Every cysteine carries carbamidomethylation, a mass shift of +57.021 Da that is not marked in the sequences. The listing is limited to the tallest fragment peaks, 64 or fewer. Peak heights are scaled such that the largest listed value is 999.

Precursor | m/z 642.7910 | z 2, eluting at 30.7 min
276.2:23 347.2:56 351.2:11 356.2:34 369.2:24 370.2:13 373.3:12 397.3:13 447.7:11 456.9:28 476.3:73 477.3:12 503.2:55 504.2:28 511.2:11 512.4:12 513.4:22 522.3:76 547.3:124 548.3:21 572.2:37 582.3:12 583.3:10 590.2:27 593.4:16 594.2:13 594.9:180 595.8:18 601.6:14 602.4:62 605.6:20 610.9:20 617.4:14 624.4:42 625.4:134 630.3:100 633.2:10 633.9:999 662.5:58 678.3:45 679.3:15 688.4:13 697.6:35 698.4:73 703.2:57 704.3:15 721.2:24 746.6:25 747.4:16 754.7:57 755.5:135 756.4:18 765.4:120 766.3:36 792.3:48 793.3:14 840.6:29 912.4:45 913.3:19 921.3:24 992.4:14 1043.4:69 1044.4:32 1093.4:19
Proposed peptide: QLMM(ox)SMAEATR
P(correct): 99%
PTMs: oxidation on M4; Theoretical neutral mass: 1283.5672 Da; Mass error: +0.2 ppm; Share of listed intensity explained: 59%; Bonds covered: 8 of 10; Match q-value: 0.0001; Order taken from the database: Q1-L2, T10-R11
Marked peaks: 276.2: y2, 347.2: y3, 356.2: b3-NH3, 456.9: y8²⁺, 476.3: y4, 477.3: y4+i, 503.2: b4-NH3, 522.3: y9²⁺, 547.3: y5, 548.3: y5+i, 590.2: b5-NH3, 633.9: p-H2O²⁺, 678.3: y6, 679.3: y6+i, 721.2: b6-NH3, 765.4: y7, 766.3: y7+i, 792.3: b7-NH3, 793.3: b7-NH3+i, 912.4: y8, 913.3: y8+i, 921.3: b8-NH3, 1043.4: y9, 1044.4: y9+i

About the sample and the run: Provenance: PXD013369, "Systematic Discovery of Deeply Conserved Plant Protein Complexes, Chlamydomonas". Source species: Chlamydomonas reinhardtii. Digestion: trypsin. How were the ions fragmented? By CID. Fragment tolerance: 0.5 m/z.